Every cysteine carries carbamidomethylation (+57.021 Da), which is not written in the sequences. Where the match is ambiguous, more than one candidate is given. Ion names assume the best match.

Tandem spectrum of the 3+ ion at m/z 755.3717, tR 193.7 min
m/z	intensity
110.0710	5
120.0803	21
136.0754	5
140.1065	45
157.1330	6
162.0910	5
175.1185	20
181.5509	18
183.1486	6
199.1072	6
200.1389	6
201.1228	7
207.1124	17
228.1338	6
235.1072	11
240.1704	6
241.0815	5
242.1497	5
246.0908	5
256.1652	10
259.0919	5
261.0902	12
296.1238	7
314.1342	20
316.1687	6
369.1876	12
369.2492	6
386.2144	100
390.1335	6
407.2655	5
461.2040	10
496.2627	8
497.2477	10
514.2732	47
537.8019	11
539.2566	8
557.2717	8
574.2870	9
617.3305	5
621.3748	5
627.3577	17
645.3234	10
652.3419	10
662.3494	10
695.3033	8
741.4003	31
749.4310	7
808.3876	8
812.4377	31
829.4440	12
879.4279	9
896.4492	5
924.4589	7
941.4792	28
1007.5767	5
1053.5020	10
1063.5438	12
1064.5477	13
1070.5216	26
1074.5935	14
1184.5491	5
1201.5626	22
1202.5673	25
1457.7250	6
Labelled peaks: 175.1185 [y1 +R], 386.2144 [y3 +PN], 514.2732 [y4 +Q], 627.3577 [y5 +I], 741.4003 [y6 +N], 812.4377 [y7 +A], 941.4792 [y8 +E], 1070.5216 [y9 +E], 1201.5626 [y10 +M], 235.1072 [b2 +FS], 695.3033 [b6], 808.3876 [b7 +L], 879.4279 [b8 +A], 1063.5438 [b9 +K[Propionyl]], 369.1876 [y3-17], 496.2627 [y4-18], 497.2477 [y4-17], 924.4589 [y8-17], 1053.5020 [y9-17], 207.1124 [a2], 199.1072 [int. PT], 200.1389 [int. NI-28], 228.1338 [int. NI], 241.0815 [int. EE-18], 242.1497 [int. IQ], 256.1652 [int. AK[Propionyl]], 259.0919 [int. EE], 261.0902 [int. ME], 296.1238 [int. PTD-18], 314.1342 [int. PTD], 316.1687 [int. K[Propionyl]M], 369.2492 [int. LAK[Propionyl]], 390.1335 [int. MEE], 461.2040 [int. PTDF], 574.2870 [int. PTDFL], 645.3234 [int. PTDFLA], 120.0803 [imm(F)], 1064.5477 [b9 13C], 1202.5673 [y10 13C]
Proposed sequence: FSPTDFLAK[Propionyl]MEEANIQPNR (90%)
Mods: propionylation on K9
Chemical formula: C100H154N26O32S
Calculated mass: 2263.0943 Da
Intensity explained: 74%
Bond coverage: 13 of 18
Organism: Homo sapiens

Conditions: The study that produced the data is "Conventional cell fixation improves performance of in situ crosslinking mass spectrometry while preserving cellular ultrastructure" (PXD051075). Species in the dataset: Escherichia coli and Homo sapiens. Sample details: strain: A549; material: cells; treatment: 4% formaldehyde fixation; dose: 1 mM labeling reagent; time: 30 min labeling; medium: Ham's F-12K with 10% FBS. The protein sample was treated with trypsin for digestion. The fragmentation method was HCD, and the measurements were made on Orbitrap Eclipse.